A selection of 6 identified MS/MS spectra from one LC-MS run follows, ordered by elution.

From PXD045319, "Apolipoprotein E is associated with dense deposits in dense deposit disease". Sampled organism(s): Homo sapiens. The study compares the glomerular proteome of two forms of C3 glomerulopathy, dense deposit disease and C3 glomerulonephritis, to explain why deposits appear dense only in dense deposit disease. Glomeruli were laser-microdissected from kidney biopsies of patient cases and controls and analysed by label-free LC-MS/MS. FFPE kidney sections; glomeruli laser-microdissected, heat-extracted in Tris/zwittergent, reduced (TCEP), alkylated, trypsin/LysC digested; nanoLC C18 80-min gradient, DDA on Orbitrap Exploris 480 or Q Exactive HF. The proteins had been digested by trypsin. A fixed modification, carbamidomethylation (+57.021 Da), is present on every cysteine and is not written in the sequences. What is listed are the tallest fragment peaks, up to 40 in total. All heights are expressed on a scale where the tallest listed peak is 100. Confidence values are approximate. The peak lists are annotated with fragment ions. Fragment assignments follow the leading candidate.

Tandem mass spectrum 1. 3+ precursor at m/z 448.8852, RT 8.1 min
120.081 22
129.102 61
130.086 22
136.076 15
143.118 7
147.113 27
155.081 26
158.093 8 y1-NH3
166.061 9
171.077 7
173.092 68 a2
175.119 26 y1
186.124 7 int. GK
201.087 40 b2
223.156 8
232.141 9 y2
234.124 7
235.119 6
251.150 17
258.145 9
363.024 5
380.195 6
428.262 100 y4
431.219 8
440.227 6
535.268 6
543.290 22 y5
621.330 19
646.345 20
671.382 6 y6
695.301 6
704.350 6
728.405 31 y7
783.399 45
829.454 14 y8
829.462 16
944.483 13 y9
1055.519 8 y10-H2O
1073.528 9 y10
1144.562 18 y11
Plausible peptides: {"AEAEDTGKDPVGR": "confident, 99%"}
Calculated monoisotopic mass: 1343.6317 Da; Share of listed intensity explained: 50%; From protein: Multimerin-2 (MMRN2, Q9H8L6); Residues: 43-55

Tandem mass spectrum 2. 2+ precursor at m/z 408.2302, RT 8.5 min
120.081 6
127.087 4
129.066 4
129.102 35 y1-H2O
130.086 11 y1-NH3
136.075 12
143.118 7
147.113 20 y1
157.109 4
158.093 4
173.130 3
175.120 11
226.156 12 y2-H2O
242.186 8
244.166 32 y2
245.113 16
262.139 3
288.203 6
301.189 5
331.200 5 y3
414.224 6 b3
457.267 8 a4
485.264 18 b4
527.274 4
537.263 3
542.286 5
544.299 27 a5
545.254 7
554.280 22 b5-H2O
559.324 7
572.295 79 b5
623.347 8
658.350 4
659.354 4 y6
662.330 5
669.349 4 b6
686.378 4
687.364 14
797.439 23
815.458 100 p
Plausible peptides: {"RWAASPK": "confident, 99%"}
Calculated monoisotopic mass: 814.4450 Da; Share of listed intensity explained: 68%

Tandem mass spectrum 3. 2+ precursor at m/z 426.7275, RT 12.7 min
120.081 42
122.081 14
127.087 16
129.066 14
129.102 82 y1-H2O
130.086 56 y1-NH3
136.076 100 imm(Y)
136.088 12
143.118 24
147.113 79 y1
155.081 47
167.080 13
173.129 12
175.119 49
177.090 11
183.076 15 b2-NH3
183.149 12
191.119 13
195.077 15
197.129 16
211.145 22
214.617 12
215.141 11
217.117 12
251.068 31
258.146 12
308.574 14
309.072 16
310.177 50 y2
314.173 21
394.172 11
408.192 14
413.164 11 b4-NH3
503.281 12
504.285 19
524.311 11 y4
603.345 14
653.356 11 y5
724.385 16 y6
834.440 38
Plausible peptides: {"QAETLYK": "confident, 99%"}
Calculated monoisotopic mass: 851.4389 Da; Share of listed intensity explained: 43%; From protein: Kinesin light chain 1 (KLC1, Q07866); Residues: 399-405

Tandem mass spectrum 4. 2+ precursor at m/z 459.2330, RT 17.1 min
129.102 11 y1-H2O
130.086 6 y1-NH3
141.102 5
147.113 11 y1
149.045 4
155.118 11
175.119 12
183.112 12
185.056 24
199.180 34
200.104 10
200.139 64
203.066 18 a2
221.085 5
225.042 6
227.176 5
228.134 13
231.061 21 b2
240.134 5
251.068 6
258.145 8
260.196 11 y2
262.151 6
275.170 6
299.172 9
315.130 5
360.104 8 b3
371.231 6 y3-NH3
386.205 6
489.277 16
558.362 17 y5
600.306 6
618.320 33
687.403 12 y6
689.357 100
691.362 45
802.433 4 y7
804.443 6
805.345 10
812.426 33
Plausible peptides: {"DDEVAQLK": "confident, 99%"}
Calculated monoisotopic mass: 916.4502 Da; Share of listed intensity explained: 20%; From protein: L-lactate dehydrogenase B chain (LDHB, P07195); Residues: 311-318
Apparently also in the isolation window: NLAENISR, charge 2, m/z 458.75; its peaks: 175.119 = y1 | 228.134 = b2 | 262.151 = y2 | 299.172 = b3 | 489.277 = y4 | 618.320 = y5 | 689.357 = y6

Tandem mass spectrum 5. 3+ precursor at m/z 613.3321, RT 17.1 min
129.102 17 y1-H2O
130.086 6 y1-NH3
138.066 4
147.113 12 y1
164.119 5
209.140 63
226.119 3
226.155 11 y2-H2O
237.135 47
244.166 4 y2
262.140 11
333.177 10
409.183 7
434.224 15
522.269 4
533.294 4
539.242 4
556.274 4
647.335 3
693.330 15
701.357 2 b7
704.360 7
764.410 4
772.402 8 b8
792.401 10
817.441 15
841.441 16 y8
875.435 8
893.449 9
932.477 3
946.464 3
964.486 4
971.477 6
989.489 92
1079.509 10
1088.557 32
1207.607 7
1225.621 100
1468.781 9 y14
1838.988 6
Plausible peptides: {"SGPKPFSAPKPQTSPSPK": "fairly confident, 90%"}
Calculated monoisotopic mass: 1836.9734 Da; Share of listed intensity explained: 14%; From protein: Adenylyl cyclase-associated protein 1 (CAP1, Q01518); Residues: 295-312
Apparently also in the isolation window: HVGDLGNVTADK, charge 2, m/z 613.31; its peaks: 237.135 = b2 | 262.140 = y2 | 333.177 = y3 | 409.183 = b4 | 434.224 = y4 | 522.269 = b5 | 533.294 = y5 | 647.335 = y6 | 693.330 = b7 | 704.360 = y7 | 792.401 = b8 | 817.441 = y8 | 893.449 = b9 | 964.486 = b10 | 989.489 = y10 | 1079.509 = b11 | 1088.557 = y11

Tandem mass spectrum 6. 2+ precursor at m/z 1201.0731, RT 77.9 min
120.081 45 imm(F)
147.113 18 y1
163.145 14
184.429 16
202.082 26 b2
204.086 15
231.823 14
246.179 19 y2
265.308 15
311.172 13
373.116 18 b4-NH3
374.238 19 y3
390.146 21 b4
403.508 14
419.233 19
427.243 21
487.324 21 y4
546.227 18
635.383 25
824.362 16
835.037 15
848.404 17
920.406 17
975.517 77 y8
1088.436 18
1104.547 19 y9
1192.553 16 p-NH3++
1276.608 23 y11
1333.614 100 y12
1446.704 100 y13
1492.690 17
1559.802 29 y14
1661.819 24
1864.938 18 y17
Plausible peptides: {"SNMGFGFTIIGGDEPDEFLQVK": "confident, 99%"}
Calculated monoisotopic mass: 2400.1308 Da; Share of listed intensity explained: 65%; From protein: Membrane-associated guanylate kinase, WW and PDZ domain-containing protein 2 (MAGI2, Q86UL8); Residues: 432-453